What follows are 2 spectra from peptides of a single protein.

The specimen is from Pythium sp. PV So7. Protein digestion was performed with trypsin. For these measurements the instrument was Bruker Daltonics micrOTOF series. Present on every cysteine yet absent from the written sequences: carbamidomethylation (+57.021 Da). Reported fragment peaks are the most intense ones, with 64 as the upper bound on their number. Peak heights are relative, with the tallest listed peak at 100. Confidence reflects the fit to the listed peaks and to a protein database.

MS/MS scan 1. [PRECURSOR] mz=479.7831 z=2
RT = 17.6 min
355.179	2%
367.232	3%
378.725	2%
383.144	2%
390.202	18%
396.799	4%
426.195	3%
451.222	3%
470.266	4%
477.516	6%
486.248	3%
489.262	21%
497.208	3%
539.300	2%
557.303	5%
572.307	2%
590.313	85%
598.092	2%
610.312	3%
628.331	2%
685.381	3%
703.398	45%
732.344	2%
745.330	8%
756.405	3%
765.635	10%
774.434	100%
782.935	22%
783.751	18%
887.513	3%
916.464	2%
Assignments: y4 (390.202), y5 (489.262), y6 (590.313), y7 (703.398), y8 (774.434), y9 (887.513), y6-H2O (572.307), y7-H2O (685.381)
ID: ALAITVGDAK
Assignment confidence: high, 99%
Runners-up: -

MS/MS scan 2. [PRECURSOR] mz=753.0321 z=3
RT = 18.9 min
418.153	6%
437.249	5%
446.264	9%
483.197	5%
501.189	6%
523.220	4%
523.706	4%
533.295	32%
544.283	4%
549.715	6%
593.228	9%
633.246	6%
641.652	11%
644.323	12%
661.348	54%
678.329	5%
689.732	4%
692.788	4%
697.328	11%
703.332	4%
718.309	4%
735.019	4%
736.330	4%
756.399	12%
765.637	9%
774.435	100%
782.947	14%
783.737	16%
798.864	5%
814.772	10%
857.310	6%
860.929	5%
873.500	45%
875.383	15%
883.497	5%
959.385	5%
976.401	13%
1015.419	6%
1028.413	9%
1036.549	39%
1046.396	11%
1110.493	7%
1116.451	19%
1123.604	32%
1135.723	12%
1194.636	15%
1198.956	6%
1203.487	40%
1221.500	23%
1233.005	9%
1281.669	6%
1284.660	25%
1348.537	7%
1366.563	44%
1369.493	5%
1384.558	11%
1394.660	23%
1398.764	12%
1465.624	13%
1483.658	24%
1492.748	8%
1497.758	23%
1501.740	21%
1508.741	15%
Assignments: y4 (446.264), y5 (533.295), y6 (661.348), y7 (774.435), y8 (873.500), y8^2 (437.249), y9 (1036.549), y10 (1123.604), y11 (1194.636), y12 (1281.669), b4 (418.153), b6 (633.246), b9 (976.401), b12 (1221.500), b13 (1384.558), b14 (1483.658), y6-NH3 (644.323), y14-H2O (1492.748), y16-H2O^2 (860.929), b5-H2O (501.189), b9-NH3 (959.385), b10-NH3 (1046.396), b11-H2O (1116.451), b12-H2O (1203.487), b13-H2O (1366.563), b14-H2O (1465.624)
ID: SDQSTNNQTSASYVIQSGEIK
Assignment confidence: high, 99%
Runners-up: -

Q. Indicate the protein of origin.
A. 4-hydroxyphenylpyruvate dioxygenase (P43SY_003425, A0AAD5LL67, Pythium insidiosum).

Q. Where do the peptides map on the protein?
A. SDQSTNNQTSASYVIQSGEIK (75-95), ALAITVGDAK (137-146).

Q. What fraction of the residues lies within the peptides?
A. 31 of 433 residues; coverage 7%.